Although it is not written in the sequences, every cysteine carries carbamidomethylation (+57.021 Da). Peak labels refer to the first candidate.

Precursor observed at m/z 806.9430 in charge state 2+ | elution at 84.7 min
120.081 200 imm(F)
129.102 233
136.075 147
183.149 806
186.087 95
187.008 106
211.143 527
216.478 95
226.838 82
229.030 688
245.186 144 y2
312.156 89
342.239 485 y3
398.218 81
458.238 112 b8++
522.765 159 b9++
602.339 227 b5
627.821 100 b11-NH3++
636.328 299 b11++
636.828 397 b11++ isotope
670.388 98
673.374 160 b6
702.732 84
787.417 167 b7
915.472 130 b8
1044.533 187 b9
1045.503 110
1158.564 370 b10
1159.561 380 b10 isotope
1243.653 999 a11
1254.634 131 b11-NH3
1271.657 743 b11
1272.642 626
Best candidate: RAVFQANQENLPIL, probability 0.99
PTMs: none | Formula: C72H117N21O21 | Theoretical neutral mass: 1611.8733 Da | Bond coverage: 8 of 13 | Species: Homo sapiens | Observed mass: 1611.871 Da

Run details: Origin (species): Homo sapiens. Experimental condition: material: frontal cortex; clinical group: Alzheimer's disease. The digesting enzyme was Lys-N. Data were collected with HCD fragmentation on Orbitrap Eclipse.